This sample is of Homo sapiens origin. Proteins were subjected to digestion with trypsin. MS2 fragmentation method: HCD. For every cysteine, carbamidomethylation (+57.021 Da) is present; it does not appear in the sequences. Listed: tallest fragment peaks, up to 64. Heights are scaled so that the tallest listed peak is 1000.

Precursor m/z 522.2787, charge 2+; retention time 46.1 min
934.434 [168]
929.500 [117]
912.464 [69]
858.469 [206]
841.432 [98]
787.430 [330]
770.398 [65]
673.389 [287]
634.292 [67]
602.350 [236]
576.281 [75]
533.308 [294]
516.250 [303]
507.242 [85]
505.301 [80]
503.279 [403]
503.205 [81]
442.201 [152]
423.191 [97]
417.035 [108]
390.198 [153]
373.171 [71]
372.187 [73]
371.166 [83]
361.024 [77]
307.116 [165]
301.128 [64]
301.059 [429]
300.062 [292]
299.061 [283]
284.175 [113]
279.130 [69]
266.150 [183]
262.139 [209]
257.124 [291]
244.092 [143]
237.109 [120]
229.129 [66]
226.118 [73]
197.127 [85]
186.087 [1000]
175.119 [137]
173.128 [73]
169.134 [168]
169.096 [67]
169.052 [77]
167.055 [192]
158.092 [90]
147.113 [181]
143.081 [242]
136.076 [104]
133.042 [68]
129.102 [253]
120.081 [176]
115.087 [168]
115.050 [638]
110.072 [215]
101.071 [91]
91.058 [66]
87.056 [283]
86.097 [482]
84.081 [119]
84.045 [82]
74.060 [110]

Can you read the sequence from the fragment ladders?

In neutral form, the 2+ precursor at m/z 522.2787 has a mass of 1042.543 Da.

The y series goes from the C-terminus, and its starting value is water plus a proton (19.018):
y1 147.113: +128.095 = K
y2 262.139: +115.026 = D
y3 390.198: +128.059 = Q
y4 503.279: +113.081 = L/I
y5 602.350: +99.071 = V
y6 673.389: +71.039 = A
y7 787.430: +114.041 = N
y8 858.469: +71.039 = A
y9 929.500: +71.031 = A
MH+ exceeds the last y ion by 114.05, corresponding to perhaps N, or G + G

b ladder as read from the N-terminus, with a proton (1.007) as the base:
b ion 115.050: +114.043 = perhaps N, or G + G
b ion 186.087: +71.037 = A
b ion 257.124: +71.037 = A
b ion 371.166: +114.042 = N
b ion 442.201: +71.035 = A

These steps get as far as (114.043 Da)AANAVLQDK, leaving the gaps open. Each L may be isoleucine.

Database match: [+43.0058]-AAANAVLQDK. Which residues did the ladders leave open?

114.043 = [+43.0058]-A (calculated 114.043)
Total: 1042.541 Da calculated, 1042.543 Da from the precursor.

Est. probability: 0.99
Identified fragments: {"b2": 186.087, "b1": 115.050, "imm. L/I": 86.097, "y4": 503.279, "y7": 787.430, "b3": 257.124, "y6": 673.389, "a1": 87.056, "y1-H2O": 129.102, "AA internal": 143.081, "y5": 602.350, "y2": 262.139, "y8": 858.469, "y1": 147.113, "AA-CO internal": 115.087, "y3": 390.198, "b5": 442.201, "QD internal": 244.092, "imm. K-NH3": 84.081, "y9": 929.500, "y8-NH3": 841.432, "imm. Q": 101.071, "a2": 158.092, "b4": 371.166, "imm. Q-NH3": 84.045, "y3-H2O": 372.187, "y3-NH3": 373.171, "a3": 229.129, "y7-NH3": 770.398}